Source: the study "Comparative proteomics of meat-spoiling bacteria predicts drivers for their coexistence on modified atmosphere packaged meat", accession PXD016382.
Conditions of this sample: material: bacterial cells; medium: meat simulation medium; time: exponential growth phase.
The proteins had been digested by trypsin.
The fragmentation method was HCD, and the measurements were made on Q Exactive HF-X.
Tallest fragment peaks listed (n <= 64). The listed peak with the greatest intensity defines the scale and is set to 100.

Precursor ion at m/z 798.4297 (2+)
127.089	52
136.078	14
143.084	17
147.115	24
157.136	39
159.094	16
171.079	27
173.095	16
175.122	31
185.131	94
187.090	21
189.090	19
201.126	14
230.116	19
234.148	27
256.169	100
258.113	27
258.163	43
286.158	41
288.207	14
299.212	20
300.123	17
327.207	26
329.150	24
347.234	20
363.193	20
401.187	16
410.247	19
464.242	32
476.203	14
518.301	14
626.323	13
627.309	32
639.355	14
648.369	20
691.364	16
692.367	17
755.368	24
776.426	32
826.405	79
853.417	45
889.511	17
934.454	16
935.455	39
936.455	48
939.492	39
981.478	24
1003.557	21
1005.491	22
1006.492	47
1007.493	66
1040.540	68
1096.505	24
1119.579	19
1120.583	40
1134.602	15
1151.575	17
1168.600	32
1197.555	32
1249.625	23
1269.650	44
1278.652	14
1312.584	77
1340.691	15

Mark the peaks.
imm Y at 136.078; y_1 at 147.115; a_2 at 157.136; b_2 at 185.131; b_3 at 256.169; a_4 at 299.212; b_4 at 327.207; y_3 at 363.193; b_5-H2O at 410.247; y_4 at 464.242; y_11-H2O^2 at 626.323; y_5 at 627.309; b_7-H2O at 639.355; y_6 at 755.368; y_7 at 826.405; y_8 at 939.492; y_9 at 1040.540; y_10-NH3 at 1151.575; y_10 at 1168.600; y_11 at 1269.650; y_12 at 1340.691

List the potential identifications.
LAAATQTIAQYTTDK, probability 0.99
Probably co-isolated: VWDTDQGYDETLR (2+, m/z 799.37): y_1 at 175.122; b_2 at 286.158; y_2 at 288.207; b_3 at 401.187; y_4 at 518.301; y_7 at 853.417; y_8 at 981.478; y_9 at 1096.505; y_10 at 1197.555; y_11 at 1312.584